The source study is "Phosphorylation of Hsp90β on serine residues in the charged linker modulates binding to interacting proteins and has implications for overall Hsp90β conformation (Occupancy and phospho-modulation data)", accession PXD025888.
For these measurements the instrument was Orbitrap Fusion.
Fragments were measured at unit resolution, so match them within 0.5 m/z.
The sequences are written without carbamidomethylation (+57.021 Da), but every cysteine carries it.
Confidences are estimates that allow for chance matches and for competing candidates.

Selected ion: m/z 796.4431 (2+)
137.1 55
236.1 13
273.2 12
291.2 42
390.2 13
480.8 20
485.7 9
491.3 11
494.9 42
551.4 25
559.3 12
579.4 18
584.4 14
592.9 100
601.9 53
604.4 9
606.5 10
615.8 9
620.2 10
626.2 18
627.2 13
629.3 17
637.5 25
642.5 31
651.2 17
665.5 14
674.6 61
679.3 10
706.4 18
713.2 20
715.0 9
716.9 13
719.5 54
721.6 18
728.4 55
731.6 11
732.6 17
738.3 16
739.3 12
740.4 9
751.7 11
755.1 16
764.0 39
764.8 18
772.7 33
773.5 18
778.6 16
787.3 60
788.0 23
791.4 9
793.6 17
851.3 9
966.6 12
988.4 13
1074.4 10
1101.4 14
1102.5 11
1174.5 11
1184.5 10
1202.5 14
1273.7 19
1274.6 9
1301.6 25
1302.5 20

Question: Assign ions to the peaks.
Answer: y2 291.2, y3 390.2, y4 491.3, y5 604.4, y9 966.6, y12^2+ 674.6, b5 626.2, b8 851.3, b9 988.4, b9^2+ 494.9, b10 1101.4, b11 1202.5, b11^2+ 601.9, b12 1301.6, b13^2+ 719.5, y1-H2O 137.1, y2-H2O 273.2, b6-NH3 706.4, b11-H2O 1184.5, parent-H2O^2+ 787.3, b10 isotope 1102.5, b12 isotope 1302.5

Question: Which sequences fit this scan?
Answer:
* EDSQR[Label:13C(6)15N(4)]PGAHLTVK[Label:13C(6)15N(2)]K[Label:13C(6)15N(2)] (99%)

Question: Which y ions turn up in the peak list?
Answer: y2, y3, y4, y5, y9 and y12.

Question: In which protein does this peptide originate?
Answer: Heterogeneous nuclear ribonucleoprotein A1 (HNRNPA1, P09651), residues 93 to 106 (not unique: other genes encoding it, 1).